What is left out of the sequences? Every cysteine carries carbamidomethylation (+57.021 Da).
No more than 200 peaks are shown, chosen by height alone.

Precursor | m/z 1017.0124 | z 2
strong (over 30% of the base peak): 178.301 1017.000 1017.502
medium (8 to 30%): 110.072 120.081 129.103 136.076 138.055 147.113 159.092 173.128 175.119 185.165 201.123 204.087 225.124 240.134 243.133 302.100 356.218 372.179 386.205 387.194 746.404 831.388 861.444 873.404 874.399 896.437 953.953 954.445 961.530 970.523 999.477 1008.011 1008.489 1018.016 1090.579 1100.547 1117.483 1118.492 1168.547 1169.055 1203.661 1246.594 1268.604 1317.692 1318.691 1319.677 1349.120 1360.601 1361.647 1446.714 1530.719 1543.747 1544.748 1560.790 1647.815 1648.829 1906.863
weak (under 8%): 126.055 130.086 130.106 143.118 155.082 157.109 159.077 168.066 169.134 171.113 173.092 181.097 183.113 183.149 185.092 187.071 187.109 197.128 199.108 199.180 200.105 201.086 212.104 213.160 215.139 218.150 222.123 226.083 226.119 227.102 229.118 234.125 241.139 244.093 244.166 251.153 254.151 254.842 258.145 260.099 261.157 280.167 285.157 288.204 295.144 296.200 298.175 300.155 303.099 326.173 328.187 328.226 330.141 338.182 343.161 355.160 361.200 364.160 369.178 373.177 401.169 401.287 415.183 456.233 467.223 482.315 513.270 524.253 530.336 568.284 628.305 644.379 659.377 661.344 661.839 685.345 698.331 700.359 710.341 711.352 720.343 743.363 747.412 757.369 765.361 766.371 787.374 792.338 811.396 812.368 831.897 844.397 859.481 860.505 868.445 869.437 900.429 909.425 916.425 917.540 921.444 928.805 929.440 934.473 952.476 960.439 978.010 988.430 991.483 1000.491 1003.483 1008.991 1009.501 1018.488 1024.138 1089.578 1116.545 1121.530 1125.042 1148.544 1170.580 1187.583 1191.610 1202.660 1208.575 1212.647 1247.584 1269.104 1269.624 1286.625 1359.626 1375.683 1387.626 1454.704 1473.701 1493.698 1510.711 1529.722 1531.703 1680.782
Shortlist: {"EKQSN(deam)QDLETLSEELIR": 0.50, "EKQSNQ(deam)DLETLSEELIR": 0.45}
The peaks do not settle the modification site.
Observed mass: 2032.010 Da
Fragment annotation (best match): 1017.50 (p^2 M+1), 1017.00 (p^2), 175.12 (y1), 1008.49 (p-NH3^2), 1543.75 (y13-NH3), 1008.01 (p-H2O^2), 1647.82 (y14), 240.13 (b2-H2O), 372.18 (internal EEL), 1544.75 (y13-NH3 M+1), 746.40 (y6), 873.40 (b15^2), 356.22 (internal ELI), 1317.69 (y11), 386.21 (b3), 1560.79 (y13), 1648.83 (y14 M+1), 1008.99 (p-NH3^2 M+1), 258.15 (b2), 747.41 (y6 M+1), 1202.66 (y10), 1089.58 (y9), 952.48 (y16^2), 288.20 (y2), 859.48 (y7), 1009.50 (p-NH3^2 M+2), 659.38 (y5), 241.14 (b2-H2O M+1), 401.29 (y3), 921.44 (b16-NH3^2), 369.18 (b3-NH3), 530.34 (y4), 157.11 (y1-H2O)

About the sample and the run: This sample is of Homo sapiens origin. Experimental condition: strain: HepG2; material: cells; genotype: ectopic expression of FLAG-tagged insulin receptor; extract: anti-FLAG immunoprecipitation of insulin receptor, on-bead trypsin digest. enzyme=trypsin. Instrument and fragmentation method: Orbitrap Fusion Lumos, HCD.